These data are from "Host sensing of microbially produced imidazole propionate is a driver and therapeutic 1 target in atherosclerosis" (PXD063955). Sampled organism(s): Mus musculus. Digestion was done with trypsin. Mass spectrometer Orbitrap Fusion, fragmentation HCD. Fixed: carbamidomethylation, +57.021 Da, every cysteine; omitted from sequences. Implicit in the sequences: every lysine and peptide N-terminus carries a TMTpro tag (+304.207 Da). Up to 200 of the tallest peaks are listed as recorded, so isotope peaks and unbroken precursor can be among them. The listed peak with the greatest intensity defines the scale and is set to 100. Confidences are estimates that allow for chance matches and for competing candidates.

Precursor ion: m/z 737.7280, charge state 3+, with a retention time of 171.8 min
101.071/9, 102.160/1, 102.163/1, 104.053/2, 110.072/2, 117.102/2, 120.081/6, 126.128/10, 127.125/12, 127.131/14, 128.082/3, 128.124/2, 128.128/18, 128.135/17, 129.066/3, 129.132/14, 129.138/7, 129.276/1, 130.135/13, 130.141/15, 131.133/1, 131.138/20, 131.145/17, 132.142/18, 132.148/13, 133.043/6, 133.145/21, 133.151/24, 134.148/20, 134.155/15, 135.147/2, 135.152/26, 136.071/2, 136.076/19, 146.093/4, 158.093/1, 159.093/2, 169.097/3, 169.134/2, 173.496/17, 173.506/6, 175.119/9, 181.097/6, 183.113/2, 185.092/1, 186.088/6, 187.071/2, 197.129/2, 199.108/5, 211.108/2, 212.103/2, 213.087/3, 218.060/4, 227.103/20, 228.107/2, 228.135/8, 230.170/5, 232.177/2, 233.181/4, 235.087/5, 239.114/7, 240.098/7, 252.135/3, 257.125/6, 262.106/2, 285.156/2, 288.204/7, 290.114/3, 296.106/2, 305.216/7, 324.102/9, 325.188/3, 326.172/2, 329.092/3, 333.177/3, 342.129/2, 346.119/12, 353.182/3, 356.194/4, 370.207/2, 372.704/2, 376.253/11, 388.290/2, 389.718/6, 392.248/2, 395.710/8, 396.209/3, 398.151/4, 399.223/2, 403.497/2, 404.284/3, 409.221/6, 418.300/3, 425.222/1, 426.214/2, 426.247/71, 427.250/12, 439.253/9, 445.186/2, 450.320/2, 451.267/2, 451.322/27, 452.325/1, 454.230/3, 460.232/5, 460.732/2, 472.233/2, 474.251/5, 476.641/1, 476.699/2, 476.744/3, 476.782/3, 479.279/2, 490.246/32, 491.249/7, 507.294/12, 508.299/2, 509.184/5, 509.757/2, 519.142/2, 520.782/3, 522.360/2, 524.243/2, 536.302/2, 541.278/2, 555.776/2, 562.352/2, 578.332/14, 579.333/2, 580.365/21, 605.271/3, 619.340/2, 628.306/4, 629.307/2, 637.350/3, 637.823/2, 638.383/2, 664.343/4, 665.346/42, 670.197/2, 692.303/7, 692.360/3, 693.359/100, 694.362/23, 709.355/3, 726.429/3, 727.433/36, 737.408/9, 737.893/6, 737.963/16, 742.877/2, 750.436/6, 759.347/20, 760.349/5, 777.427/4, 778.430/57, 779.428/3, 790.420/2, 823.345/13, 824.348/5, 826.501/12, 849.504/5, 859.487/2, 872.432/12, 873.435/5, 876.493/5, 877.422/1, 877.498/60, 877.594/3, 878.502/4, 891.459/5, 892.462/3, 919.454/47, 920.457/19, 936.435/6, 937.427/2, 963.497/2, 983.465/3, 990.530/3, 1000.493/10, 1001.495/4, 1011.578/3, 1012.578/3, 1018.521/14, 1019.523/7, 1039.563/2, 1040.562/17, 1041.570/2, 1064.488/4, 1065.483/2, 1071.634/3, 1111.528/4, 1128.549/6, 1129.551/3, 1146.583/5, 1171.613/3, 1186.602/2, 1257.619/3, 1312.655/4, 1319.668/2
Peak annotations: [(451.322, "y(1)"), (580.365, "y(2)"), (727.433, "y(3)"), (826.501, "y(4)"), (1011.578, "y(6)"), (1171.613, "y(7)"), (392.248, "b(1)"), (479.279, "b(2)"), (536.302, "b(3)"), (665.346, "b(4)"), (778.430, "b(5)"), (877.498, "b(6)"), (1040.562, "b(7)"), (1257.619, "b(9)"), (562.352, "y(2)-H2O"), (859.487, "b(6)-H2O"), (637.350, "a(4)"), (750.436, "a(5)"), (849.504, "a(6)"), (285.156, "internal GQV"), (346.119, "internal CGQ"), (399.223, "internal GEIV"), (445.186, "internal CGQV"), (509.184, "internal YCGQ"), (101.071, "imm(Q)"), (120.081, "imm(F)"), (133.043, "imm(C(cam))"), (136.076, "imm(Y)"), (305.216, "cleaved tag"), (126.128, "reporter ion"), (127.125, "reporter ion"), (127.131, "reporter ion"), (128.124, "reporter ion"), (128.128, "reporter ion"), (128.135, "reporter ion"), (129.132, "reporter ion"), (129.138, "reporter ion"), (130.135, "reporter ion"), (130.141, "reporter ion"), (131.133, "reporter ion"), (131.138, "reporter ion"), (131.145, "reporter ion"), (132.142, "reporter ion"), (132.148, "reporter ion"), (133.145, "reporter ion"), (133.151, "reporter ion"), (134.148, "reporter ion"), (134.155, "reporter ion"), (135.147, "reporter ion"), (135.152, "reporter ion"), (452.325, "y(1) isotope"), (779.428, "b(5) isotope"), (878.502, "b(6) isotope"), (1012.578, "y(6) isotope"), (1041.570, "b(7) isotope")]
Candidate peptides:
1. SSGEIVYCGQVFEK	99%
Mods: only the fixed ones | Elemental formula: C86[13C]14H157N19[15N]4O30S | Calculated mass: 2210.1539 Da | Precursor error: +3.8 ppm | Share of listed intensity explained: 43% | Bonds covered: 13 of 13 | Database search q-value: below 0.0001 | Protein match: Large ribosomal subunit protein eL20 (Rpl18a, P62717) | Protein positions: 57-70 | Organism: Mus musculus | Measured neutral mass: 2210.162 Da | Order taken from the database: none
Probable second peptide in the scan: AMADPEVQQIMSDPAM(ox)R (3+), giving y(1) 175.119, y(4) 490.246, b(2) 507.294, b(3) 578.332, y(5) 605.271, y(6) 692.303, b(4) 693.359, y(7) 823.345, b(6) 919.454, y(8) 936.435, b(7) 1018.521, y(9) 1064.488, b(8) 1146.583